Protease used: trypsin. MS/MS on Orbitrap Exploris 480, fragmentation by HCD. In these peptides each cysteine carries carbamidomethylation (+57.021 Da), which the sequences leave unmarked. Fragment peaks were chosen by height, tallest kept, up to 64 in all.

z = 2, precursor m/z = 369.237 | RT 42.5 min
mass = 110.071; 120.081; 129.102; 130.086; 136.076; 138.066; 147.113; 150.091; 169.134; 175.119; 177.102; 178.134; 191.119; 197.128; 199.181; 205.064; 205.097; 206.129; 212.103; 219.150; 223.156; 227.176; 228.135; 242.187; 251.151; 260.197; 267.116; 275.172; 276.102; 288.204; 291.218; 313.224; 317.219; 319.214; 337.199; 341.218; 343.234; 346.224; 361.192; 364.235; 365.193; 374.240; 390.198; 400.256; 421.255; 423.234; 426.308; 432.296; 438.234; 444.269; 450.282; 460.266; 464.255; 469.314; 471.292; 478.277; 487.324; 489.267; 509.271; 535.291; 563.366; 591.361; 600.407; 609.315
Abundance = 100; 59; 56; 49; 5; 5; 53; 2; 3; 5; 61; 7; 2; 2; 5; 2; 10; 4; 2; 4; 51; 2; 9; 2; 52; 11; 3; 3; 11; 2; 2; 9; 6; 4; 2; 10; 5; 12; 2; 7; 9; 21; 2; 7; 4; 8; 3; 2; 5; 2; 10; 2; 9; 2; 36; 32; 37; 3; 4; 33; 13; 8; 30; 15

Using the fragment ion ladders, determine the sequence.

At charge 2+, a precursor m/z of 369.237 gives a neutral mass of 736.459 Da.

y series, C-terminal residue first, counted from water plus a proton (19.018):
y1 147.113: +128.095 = K
y2 260.197: +113.084 = L/I
y3 317.219: +57.022 = G
y4 374.240: +57.021 = G
y5 487.324: +113.084 = L/I
y6 600.407: +113.083 = L/I
Between the last y ion and the whole peptide (MH+): 137.06 = H

b ladder from the N-terminus, baseline proton = 1.007:
b2 251.151: +250.144 = a gap consistent with H + L/I
b3 364.235: +113.084 = L/I
b4 421.255: +57.020 = G
b5 478.277: +57.022 = G
b6 591.361: +113.084 = L/I
Delta (MH+ - H2O - last b): 128.10 = K

Match = HLIGGLK, mass (calc.) = 736.460 Da. Note that the steps do not separate L from I.

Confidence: very high, 99%
Identified fragments: y1 at 147.113, y2 at 260.197, y3 at 317.219, y4 at 374.240, y5 at 487.324, y6 at 600.407, b2 at 251.151, b3 at 364.235, b4 at 421.255, b5 at 478.277, b6 at 591.361, y1-18 at 129.102, y1-17 at 130.086, y2-18 at 242.187, b3-18 at 346.224, b5-18 at 460.266, a2 at 223.156, a5 at 450.282, a6 at 563.366, internal LI-28 at 199.181, internal LI at 227.176, internal IGG at 228.135, internal LIGG at 341.218, immonium H at 110.071